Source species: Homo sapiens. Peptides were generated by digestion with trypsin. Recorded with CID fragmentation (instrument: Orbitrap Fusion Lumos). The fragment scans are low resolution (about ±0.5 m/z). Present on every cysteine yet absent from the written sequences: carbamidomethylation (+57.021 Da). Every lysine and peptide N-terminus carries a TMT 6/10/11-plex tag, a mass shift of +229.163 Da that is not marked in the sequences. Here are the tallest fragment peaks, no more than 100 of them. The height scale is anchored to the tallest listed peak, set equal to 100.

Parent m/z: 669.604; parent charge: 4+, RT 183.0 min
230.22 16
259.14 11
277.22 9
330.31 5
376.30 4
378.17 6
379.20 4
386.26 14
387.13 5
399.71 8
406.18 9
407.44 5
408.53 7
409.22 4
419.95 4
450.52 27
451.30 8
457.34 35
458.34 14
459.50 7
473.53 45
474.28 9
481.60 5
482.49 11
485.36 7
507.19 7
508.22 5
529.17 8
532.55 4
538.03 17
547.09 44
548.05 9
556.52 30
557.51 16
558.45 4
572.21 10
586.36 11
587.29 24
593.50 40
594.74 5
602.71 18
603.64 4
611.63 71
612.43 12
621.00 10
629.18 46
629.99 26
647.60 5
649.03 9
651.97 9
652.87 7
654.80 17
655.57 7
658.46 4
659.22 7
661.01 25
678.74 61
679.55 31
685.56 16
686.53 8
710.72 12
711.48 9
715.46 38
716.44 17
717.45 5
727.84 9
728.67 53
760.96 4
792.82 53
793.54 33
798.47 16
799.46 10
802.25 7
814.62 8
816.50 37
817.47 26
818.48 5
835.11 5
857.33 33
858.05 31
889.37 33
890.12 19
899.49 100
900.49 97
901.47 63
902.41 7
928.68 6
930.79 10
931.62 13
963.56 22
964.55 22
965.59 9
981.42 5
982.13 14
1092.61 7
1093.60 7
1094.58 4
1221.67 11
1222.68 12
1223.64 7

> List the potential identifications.
ENLETFEEVVKPMMEHVR
Certainty: high, 99%

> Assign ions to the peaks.
y7 899.49
y9^2 678.74
y11^2 792.82
y8^2 629.18
b4 715.46
b5 816.50
b11^2 889.37
y12^2 857.33
y7^2 450.52
b9^2 661.01
b6 963.56
y14^3 654.80
b4 iso1 716.44
b5-H2O 798.47
b10^2 710.72
b8 1221.67
b3 586.36
b5-H2O iso1 799.46
y13^3 621.00
y13^2 930.79
y10^2 727.84
b9-H2O^2 651.97
b7 1092.61

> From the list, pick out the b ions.
b3, b4, b5, b6, b7, b8, b9, b10 and b11.

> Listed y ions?
y7, y8, y9, y10, y11, y12, y13 and y14.

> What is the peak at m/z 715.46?
m/z 715.46 is due to b4, that is, the first 4 residues (ENLE), charge 1+.